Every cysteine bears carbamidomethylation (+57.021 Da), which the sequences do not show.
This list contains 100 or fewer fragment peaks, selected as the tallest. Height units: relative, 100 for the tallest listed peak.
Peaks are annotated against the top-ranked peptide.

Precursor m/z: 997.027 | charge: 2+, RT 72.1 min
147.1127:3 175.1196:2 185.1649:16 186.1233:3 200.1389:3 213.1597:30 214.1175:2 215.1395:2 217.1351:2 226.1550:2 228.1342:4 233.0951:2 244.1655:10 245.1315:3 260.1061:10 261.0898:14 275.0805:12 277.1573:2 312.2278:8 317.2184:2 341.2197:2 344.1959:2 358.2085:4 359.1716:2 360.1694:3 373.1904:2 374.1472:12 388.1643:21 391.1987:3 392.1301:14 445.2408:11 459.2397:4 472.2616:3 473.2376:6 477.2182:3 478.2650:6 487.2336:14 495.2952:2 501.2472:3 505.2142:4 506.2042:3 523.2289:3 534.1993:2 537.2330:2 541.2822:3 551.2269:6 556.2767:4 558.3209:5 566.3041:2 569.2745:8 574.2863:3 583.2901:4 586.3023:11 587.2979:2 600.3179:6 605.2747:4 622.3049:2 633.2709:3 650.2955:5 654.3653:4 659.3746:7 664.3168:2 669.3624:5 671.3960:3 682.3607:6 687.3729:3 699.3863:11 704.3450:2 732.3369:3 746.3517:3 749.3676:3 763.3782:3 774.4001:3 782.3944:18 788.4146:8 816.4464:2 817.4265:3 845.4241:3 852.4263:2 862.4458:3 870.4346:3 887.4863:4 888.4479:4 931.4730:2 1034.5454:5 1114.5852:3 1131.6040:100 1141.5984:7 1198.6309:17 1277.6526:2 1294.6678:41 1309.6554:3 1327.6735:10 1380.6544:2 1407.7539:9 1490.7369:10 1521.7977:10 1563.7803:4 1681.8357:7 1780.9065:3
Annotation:
147.1127 → y1 +K
244.1655 → y2 +P
358.2085 → y3 +N
445.2408 → y4 +S
558.3209 → y5 +I
659.3746 → y6 +T
788.4146 → y7 +E
887.4863 → y8 +V
1034.5454 → y9 +F
1131.6040 → y10 +P
566.3041 → y10++
1294.6678 → y11 +Y
1407.7539 → y12 +L
1521.7977 → y13 +N
1681.8357 → y14 +C
1780.9065 → y15 +V
213.1597 → b2 +IV
312.2278 → b3 +V
472.2616 → b4 +C
586.3023 → b5 +N
699.3863 → b6 +L
862.4458 → b7 +Y
226.1550 → y2-H2O
1114.5852 → y10-NH3
1277.6526 → y11-NH3
931.4730 → y16-H2O++
569.2745 → b5-NH3
682.3607 → b6-NH3
845.4241 → b7-NH3
185.1649 → a2
200.1389 → internal NL-CO
215.1395 → internal TI
228.1342 → internal NL
260.1061 → internal VC
275.0805 → internal CN
277.1573 → internal LY
344.1959 → internal PFV
359.1716 → internal VVC
374.1472 → internal VCN
388.1643 → internal CNL
391.1987 → internal NLY
473.2376 → internal PFVE
487.2336 → internal VCNL
551.2269 → internal CNLY
574.2863 → internal PFVET
687.3729 → internal PFVETI
Likeliest peptide: IVVCNLYPFVETISNPK (99%)
Calculated monoisotopic mass: 1992.0390 Da | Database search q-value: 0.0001 | Source protein: Bifunctional purine biosynthesis protein ATIC (PSYICH_LOCUS1701, A0A9P0CFK2) | Taxon: Psylliodes chrysocephalus | Order taken from the database: I1-V2

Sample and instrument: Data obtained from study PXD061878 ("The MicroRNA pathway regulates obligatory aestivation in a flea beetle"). Sample organism: Psylliodes chrysocephalus. Experimental condition: material: whole body, adult females (pool of 4). Protein digestion was performed with trypsin. Fragmentation by HCD; spectra measured on Q Exactive.